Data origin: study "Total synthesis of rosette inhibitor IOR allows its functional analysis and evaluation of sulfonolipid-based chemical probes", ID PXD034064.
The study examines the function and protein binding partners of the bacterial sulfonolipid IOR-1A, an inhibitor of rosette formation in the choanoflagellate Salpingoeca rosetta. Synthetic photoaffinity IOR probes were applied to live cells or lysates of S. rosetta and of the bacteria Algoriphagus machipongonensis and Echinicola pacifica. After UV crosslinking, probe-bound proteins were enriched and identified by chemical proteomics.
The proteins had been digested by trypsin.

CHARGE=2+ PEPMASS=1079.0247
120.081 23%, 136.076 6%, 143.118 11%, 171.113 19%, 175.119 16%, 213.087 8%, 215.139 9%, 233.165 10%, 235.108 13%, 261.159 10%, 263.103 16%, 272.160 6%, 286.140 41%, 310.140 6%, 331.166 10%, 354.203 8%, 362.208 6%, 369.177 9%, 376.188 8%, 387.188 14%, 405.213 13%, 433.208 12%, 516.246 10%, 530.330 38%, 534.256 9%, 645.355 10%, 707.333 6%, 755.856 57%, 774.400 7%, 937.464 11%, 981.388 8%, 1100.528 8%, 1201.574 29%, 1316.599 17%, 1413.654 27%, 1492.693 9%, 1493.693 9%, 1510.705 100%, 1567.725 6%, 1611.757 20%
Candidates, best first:
- GLDFLTPPDTYYEDLIER [99%]
Theoretical neutral mass: 2156.0314 Da; Error: +1.6 ppm; Matched intensity: 88%; Source protein: 4-hydroxyphenylpyruvate dioxygenase (PTSG_09644, F2ULK7); Order taken from the database: G1-L2, L15-E17
Fragment ions: {"Imm-F": 120.081, "Imm-Y": 136.076, "a2": 143.118, "b2": 171.113, "y1": 175.119, "PD internal": 213.087, "LT internal": 215.139, "FL-28 internal": 233.165, "DF-28 internal": 235.108, "FL internal": 261.159, "DF internal": 263.103, "b3": 286.140, "PPD internal": 310.140, "FLT internal": 362.208, "LDF internal": 376.188, "a4": 405.213, "b4": 433.208, "y4": 530.330, "y5": 645.355, "y11^2+": 707.333, "y12^2+": 755.856, "y6": 774.400, "y7": 937.464, "y8": 1100.528, "y9": 1201.574, "y10": 1316.599, "y11": 1413.654, "y12-18": 1492.693, "y12-17": 1493.693, "y12": 1510.705, "y13": 1611.757}